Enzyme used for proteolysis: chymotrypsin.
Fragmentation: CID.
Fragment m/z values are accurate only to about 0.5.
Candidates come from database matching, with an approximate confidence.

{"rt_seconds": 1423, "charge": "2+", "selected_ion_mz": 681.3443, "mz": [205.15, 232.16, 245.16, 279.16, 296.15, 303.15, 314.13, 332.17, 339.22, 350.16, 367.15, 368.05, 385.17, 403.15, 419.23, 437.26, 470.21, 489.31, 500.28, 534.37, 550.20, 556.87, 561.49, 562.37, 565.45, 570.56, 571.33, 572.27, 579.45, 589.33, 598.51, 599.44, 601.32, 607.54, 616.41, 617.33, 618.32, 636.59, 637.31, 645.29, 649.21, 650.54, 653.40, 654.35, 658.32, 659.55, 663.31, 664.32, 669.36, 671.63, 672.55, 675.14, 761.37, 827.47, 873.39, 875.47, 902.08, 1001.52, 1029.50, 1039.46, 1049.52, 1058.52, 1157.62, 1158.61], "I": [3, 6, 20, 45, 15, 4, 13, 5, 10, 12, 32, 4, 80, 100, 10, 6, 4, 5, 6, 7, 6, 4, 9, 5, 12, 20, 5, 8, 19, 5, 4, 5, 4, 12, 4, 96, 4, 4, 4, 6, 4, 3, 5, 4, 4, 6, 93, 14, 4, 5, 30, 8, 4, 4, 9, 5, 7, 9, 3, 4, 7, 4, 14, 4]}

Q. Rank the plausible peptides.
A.
#1 LAKSSNSGQQGVW (99%)

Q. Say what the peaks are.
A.
y1 +W: 205.15
y4 +QGV: 489.31
y5 +Q: 617.33
y7 +SG: 761.37
y8 +N: 875.47
y10 +SS: 1049.52
y11(2+) +K: 589.33
b6: 601.32
b9 +SGQ: 873.39
b10 +Q: 1001.52
b11 +G: 1058.52
b12 +V: 1157.62
b12(2+): 579.45
y5-H2O: 599.44
b3-NH3: 296.15
b5-NH3: 470.21
p-H2O(2+): 672.55
y5 isotope: 618.32
b12 isotope: 1158.61